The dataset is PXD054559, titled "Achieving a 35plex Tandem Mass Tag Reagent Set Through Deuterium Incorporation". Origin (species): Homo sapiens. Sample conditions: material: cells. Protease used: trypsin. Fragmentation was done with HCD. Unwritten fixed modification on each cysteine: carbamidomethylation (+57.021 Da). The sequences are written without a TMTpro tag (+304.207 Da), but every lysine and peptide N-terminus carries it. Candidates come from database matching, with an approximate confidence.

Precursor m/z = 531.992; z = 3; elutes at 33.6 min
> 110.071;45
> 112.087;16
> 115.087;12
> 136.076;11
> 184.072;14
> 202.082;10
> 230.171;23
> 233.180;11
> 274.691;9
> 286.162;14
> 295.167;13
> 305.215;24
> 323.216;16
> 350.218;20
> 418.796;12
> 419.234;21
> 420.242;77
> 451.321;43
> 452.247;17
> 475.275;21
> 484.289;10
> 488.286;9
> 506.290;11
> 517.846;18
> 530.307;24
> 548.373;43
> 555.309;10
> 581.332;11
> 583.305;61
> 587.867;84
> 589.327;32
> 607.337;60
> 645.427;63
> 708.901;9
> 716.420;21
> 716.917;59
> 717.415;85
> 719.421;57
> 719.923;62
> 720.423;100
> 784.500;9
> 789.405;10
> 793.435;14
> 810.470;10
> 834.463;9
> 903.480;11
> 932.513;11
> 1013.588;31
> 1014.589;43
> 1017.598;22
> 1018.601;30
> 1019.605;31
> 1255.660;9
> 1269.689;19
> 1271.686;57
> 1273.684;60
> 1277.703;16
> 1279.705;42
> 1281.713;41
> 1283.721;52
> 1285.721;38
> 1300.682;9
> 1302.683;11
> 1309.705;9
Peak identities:
587.867: y7++
420.242: b1+
645.427: y3+
583.305: b2+
548.373: y2+
451.321: y1+
305.215: cleaved tag
530.307: YPLR internal
475.275: b5++
323.216: y3++
112.087: Imm-R-NH3
793.435: b4+
932.513: b5-NH3+
136.076: Imm-Y
555.309: a2+
274.691: y2++
784.500: y4-NH3+
Shortlist: {"DYPLRPPK": "99%"}
Cleavages seen: 6 of 7; Protein match: Ubiquitin-conjugating enzyme E2 G1 (UBE2G1, P62253); Position in protein: 64-71; Precursor neutral mass: 1592.954 Da; Order not fixed by the main ion series: P3-L4